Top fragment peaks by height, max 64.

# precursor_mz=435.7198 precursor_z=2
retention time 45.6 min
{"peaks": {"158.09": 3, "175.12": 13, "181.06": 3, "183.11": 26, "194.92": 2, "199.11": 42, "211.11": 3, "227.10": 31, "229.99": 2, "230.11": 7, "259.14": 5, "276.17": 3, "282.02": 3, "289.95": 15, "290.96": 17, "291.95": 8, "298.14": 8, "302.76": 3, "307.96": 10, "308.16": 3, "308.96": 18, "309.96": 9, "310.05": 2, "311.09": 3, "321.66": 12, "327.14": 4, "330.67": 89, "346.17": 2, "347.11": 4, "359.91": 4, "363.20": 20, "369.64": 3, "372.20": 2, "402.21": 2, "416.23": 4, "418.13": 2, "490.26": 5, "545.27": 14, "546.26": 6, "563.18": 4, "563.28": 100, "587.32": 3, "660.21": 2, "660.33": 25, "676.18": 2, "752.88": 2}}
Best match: [Gln->pyro-Glu]-QVPEASTR
Confidence in the match: 0.98
Formula: C36H59N11O14; Monoisotopic mass: 869.4243 Da; Bonds covered: 5 of 7; Observed mass: 869.425 Da; Order not shown by the fragments: Q1-V2, E4-A5
Assignments: 175.12 -> y1, 276.17 -> y2, 363.20 -> y3, 563.28 -> y5, 660.33 -> y6, 330.67 -> y6 2+, 211.11 -> b2, 308.16 -> b3, 158.09 -> y1-NH3, 259.14 -> y2-NH3, 346.17 -> y3-NH3, 416.23 -> y4-H2O, 545.27 -> y5-H2O, 321.66 -> y6-H2O 2+, 183.11 -> a2, 199.11 -> int PE-CO, 227.10 -> int PE, 298.14 -> int PEA

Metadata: Organism: Chlamydomonas reinhardtii. Sample details: material: cells; extract: N-terminal peptides enriched by strong cation exchange; mix: wild type (light label) and metacaspase mutant (heavy label). The proteins underwent trypsin digestion. The instrument in this experiment was Q Exactive HF; ions were fragmented by HCD.